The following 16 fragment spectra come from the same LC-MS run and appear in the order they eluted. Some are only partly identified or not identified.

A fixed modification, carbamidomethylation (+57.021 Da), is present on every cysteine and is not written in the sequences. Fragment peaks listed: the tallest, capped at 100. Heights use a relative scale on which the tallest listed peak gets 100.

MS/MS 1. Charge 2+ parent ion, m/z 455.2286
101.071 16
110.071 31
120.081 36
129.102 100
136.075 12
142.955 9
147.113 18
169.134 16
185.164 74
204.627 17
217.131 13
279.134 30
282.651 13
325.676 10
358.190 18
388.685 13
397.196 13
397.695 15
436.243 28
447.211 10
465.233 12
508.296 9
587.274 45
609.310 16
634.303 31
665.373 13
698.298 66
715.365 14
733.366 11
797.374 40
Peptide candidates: no reliable match

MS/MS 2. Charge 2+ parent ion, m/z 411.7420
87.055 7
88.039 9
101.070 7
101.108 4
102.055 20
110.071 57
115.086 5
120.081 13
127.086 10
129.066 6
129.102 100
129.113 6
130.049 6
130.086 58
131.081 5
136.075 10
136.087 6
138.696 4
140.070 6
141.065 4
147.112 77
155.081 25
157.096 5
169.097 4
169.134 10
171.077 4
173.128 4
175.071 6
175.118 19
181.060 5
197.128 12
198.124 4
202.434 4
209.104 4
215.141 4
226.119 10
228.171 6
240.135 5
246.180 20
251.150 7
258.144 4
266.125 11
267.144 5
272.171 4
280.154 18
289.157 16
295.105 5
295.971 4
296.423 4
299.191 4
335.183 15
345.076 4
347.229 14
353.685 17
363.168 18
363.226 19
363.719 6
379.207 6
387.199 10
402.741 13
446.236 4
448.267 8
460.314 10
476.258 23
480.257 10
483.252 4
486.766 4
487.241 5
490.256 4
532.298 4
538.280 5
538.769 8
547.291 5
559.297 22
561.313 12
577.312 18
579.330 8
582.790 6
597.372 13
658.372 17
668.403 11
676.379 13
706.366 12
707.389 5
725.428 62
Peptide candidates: {"PGAHLTVK": "90%"}
Peak annotations:
  101.070 int. GA-CO
  101.108 immonium K
  110.071 immonium H
  127.086 a2
  129.066 int. GA
  129.102 y1-H2O
  130.086 y1-NH3
  147.112 y1
  155.081 b2
  197.128 int. LT-H2O
  198.124 a3
  209.104 int. AH
  215.141 int. LT
  226.119 b3
  228.171 y2-H2O
  246.180 y2
  251.150 int. HL
  266.125 int. GAH
  280.154 b6-H2O²⁺
  289.157 b6²⁺
  299.191 y5²⁺
  347.229 y3
  363.226 y7²⁺
  379.207 int. GAHL
  402.741 parent-H2O²⁺
  448.267 a5
  460.314 y4
  476.258 b5
  559.297 b6-H2O
  577.312 b6
  597.372 y5
  658.372 b7-H2O
  668.403 y6
  676.379 b7
  725.428 y7

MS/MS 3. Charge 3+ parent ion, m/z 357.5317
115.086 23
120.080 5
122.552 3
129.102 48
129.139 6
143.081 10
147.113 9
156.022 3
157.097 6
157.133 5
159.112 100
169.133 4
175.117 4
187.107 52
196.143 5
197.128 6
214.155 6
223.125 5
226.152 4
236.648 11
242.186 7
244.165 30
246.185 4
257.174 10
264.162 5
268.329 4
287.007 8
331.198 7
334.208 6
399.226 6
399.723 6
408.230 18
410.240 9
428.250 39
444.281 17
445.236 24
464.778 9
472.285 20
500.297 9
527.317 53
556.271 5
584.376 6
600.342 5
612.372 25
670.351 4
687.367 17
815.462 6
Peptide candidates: unassigned

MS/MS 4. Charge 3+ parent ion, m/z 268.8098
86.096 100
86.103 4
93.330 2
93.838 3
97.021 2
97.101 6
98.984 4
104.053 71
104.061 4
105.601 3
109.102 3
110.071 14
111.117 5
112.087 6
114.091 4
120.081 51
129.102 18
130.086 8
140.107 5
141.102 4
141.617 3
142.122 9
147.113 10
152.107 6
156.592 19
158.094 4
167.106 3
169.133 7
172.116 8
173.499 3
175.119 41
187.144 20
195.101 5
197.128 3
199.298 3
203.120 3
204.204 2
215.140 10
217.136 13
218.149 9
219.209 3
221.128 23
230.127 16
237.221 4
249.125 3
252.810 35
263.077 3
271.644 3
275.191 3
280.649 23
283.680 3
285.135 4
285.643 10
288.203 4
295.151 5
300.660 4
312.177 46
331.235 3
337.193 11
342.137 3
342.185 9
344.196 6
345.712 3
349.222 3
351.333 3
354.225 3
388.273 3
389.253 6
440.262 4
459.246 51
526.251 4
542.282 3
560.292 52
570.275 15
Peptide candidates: no confident match

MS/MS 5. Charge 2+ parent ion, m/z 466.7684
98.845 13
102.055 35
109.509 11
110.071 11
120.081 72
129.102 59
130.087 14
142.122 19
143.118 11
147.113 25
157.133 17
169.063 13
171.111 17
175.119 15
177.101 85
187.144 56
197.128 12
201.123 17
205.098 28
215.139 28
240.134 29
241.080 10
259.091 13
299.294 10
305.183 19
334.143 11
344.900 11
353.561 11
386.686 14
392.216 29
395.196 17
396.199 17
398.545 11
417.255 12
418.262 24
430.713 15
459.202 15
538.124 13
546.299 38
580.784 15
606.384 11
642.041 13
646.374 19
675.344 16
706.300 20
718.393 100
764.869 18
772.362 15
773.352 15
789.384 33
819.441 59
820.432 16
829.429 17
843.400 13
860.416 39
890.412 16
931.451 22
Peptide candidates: no confident match

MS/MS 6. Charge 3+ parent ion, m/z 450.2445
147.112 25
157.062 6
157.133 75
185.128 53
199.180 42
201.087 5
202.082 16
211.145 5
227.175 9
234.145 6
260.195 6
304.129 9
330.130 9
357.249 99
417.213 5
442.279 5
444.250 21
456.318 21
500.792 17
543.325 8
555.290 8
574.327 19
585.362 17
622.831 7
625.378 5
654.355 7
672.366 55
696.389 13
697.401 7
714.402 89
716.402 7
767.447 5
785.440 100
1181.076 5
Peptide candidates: unidentified
A peptide near this m/z would explain some peaks: LAEEVPLK, charge 2, m/z 449.76; its peaks: y1 147.112, b2 185.128, y2 260.195, y3 357.249, y4 456.318, y5 585.362, y6 714.402, y7 785.440

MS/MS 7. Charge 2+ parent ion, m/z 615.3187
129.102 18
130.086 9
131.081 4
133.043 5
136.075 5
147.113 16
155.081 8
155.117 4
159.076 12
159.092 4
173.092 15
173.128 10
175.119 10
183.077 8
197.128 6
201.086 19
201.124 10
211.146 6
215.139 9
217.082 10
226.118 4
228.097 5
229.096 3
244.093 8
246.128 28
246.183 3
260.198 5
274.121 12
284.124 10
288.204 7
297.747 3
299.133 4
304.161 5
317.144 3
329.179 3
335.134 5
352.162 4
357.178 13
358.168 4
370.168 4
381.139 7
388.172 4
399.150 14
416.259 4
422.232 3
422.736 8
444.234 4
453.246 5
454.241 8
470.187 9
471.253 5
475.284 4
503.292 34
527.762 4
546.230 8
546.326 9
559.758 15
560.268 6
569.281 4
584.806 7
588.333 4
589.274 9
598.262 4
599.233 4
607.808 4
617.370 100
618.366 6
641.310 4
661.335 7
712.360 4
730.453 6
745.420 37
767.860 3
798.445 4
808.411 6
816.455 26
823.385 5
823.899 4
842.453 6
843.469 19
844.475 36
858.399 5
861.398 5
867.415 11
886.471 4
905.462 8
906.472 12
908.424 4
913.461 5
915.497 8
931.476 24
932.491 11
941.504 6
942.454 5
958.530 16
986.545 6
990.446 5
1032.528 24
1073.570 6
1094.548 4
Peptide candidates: no confident match

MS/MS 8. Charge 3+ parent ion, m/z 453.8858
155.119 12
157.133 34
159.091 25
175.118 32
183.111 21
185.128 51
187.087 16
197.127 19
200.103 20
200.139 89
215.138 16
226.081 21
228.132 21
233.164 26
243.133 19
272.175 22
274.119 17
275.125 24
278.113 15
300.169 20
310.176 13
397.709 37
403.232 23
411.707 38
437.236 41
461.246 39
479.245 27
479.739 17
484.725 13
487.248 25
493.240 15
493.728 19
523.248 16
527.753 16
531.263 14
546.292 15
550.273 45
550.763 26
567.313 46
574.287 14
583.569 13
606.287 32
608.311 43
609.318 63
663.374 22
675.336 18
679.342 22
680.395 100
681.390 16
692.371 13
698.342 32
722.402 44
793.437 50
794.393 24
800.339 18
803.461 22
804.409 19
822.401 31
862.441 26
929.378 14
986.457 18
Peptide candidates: no peptide assigned

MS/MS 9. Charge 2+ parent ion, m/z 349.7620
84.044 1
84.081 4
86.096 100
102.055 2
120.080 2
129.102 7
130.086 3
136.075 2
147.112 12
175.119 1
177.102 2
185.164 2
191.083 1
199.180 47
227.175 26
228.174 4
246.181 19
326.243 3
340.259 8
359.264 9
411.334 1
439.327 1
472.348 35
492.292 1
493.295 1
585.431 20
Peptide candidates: no peptide assigned

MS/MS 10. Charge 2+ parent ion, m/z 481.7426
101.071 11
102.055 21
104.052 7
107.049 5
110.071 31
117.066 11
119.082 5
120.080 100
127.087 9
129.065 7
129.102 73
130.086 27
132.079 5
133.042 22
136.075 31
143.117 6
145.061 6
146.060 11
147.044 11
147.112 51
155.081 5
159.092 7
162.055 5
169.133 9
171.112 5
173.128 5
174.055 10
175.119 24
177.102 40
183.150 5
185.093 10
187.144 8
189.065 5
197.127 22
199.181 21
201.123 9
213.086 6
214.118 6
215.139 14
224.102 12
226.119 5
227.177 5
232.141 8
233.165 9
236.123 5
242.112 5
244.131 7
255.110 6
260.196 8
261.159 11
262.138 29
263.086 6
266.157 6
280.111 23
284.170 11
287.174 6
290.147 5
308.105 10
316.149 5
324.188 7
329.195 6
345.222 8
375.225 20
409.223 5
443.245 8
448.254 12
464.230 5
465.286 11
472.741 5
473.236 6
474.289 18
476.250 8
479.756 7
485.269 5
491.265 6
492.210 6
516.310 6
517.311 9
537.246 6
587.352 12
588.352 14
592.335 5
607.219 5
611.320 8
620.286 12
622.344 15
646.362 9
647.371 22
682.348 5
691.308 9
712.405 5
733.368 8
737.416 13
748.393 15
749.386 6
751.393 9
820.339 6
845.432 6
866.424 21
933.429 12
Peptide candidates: no reliable match

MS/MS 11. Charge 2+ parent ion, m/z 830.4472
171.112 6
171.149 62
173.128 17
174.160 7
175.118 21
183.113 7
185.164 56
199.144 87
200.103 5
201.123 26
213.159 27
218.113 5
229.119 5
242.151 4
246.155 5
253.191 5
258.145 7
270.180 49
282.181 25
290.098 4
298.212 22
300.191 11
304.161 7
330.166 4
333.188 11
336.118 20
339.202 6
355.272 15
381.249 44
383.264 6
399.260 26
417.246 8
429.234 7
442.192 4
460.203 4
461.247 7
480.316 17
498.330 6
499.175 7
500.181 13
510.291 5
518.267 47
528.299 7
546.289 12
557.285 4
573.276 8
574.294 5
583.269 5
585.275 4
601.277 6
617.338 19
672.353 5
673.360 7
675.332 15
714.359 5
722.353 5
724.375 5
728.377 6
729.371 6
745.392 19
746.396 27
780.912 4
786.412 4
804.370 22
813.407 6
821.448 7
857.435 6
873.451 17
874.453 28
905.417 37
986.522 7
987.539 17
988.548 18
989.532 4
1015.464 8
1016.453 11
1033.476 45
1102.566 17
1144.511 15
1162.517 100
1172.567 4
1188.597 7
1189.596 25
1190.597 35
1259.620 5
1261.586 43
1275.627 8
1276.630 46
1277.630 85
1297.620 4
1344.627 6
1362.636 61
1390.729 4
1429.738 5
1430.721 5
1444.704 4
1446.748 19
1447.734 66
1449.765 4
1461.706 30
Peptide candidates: unidentified
A peptide near this m/z would explain some peaks: VIGLSSDLQQVGGASAR, charge 2, m/z 829.45; its peaks: y1 175.118, b2 213.159, y2 246.155, b3 270.180, y3 333.188, b4 383.264, y5 461.247, y6 518.267, y7 617.338, b7 672.353, y8 745.392, y9 873.451, y12 1188.597, y13 1275.627

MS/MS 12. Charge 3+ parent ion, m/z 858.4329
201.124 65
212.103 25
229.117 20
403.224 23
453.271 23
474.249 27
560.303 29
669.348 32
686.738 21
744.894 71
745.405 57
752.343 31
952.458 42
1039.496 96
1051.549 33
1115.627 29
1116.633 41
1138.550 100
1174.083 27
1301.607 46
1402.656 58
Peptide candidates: not identified

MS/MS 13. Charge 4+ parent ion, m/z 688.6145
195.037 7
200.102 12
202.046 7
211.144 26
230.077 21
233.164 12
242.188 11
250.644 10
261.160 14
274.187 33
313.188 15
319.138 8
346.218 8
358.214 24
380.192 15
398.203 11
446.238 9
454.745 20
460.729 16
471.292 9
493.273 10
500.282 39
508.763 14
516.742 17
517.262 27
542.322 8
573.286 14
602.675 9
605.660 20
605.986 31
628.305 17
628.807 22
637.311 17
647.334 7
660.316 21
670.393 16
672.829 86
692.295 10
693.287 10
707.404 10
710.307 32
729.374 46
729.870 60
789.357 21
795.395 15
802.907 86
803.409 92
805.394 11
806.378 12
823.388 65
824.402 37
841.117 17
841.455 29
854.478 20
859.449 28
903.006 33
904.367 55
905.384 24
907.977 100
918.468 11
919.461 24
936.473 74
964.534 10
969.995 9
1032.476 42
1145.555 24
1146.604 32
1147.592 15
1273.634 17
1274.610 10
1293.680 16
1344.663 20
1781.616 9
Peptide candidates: unknown

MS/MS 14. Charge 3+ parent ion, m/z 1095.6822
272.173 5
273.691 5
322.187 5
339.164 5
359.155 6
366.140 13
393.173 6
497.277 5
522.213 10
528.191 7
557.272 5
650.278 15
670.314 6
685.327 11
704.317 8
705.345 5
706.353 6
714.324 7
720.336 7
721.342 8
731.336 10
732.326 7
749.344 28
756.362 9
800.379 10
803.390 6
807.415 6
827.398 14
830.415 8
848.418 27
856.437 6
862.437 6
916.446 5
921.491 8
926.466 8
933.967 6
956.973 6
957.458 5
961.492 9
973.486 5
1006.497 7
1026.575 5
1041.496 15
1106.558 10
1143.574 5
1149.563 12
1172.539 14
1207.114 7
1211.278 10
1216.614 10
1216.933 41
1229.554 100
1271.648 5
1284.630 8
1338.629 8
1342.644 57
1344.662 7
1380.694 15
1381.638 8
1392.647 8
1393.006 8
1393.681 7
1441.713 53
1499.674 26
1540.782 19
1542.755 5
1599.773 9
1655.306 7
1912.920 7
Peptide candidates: unknown
A peptide near this m/z would explain some peaks: AGYTEQVVIGMDVAASEFFR, charge 2, m/z 1095.53; its peaks: y2 322.187, b6 650.278, y5 685.327, b7 749.344, y6 756.362, b8 848.418, y8 926.466, b9 961.492, y9 1041.496, b11 1149.563, y10 1172.539, y11 1229.554, y12 1342.644, y13 1441.713, y14 1540.782

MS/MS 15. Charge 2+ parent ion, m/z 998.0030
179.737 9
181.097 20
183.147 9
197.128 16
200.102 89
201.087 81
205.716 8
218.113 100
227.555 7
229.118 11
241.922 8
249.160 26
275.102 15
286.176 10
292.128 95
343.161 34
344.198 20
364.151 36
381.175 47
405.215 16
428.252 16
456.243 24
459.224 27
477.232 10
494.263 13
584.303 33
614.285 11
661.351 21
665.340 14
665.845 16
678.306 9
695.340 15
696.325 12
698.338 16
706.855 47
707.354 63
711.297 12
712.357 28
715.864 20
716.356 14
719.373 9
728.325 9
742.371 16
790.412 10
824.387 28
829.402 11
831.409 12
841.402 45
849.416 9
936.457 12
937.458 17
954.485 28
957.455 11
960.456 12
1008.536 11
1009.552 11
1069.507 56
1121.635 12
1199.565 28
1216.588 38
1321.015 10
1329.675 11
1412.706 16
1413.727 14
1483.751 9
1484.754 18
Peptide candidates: unidentified

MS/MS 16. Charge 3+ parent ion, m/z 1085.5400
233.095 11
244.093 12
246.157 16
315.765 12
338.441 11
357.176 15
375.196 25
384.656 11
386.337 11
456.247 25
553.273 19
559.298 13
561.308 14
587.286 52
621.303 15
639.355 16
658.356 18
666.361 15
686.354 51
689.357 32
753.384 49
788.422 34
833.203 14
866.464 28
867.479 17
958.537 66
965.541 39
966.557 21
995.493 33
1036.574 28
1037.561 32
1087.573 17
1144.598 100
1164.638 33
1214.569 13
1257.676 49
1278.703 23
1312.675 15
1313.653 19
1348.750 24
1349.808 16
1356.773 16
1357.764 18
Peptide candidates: not identified
A peptide near this m/z would explain some peaks: GGELVMVPNIEAILEDFAVLGEGLVQSVEAR, charge 3, m/z 1085.56; its peaks: b3 244.093, y2 246.157, b4 357.176, y3 375.196, b5 456.247, b6 587.286, b7 686.354, y6 689.357, y7 788.422, y9 958.537, y10 1087.573, y11 1144.598, y12 1257.676

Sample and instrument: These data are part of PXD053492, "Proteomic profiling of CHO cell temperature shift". Organism(s): Cricetulus griseus. Sample details: strain: CHO-K1 (monoclonal antibody producing); material: cells; medium: SFM-II; treatment: temperature shift to 31 °C. Protease used: trypsin. Instrument = Orbitrap Eclipse; fragmentation = HCD.